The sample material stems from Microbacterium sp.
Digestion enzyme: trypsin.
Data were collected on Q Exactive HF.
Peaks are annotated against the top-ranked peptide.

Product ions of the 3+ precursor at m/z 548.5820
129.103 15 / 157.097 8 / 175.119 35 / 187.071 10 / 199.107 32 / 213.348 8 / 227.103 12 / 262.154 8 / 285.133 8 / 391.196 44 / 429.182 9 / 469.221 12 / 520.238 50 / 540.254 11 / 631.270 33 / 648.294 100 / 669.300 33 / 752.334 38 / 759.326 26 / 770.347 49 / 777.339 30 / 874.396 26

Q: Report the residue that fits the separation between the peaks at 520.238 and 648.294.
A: Gap of 128.056 observed, consistent with residue mass 128.059 for glutamine (Q).

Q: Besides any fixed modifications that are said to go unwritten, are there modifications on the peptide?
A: No, none to report.

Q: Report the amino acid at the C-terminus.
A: Arginine, symbol R.

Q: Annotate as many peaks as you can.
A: 157.097 [a2]; 175.119 [y1]; 199.107 [int. TP]; 227.103 [int. PE]; 285.133 [int. FH]; 391.196 [y3]; 429.182 [y7-NH3^2]; 469.221 [b4]; 520.238 [y4]; 540.254 [b5]; 631.270 [y5-NH3]; 648.294 [y5]; 669.300 [b6]; 752.334 [b7-H2O]; 759.326 [y6-H2O]; 770.347 [b7]; 777.339 [y6]; 874.396 [y7]

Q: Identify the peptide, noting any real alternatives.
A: SPFHAETPEQESER
Estimated confidence: very strong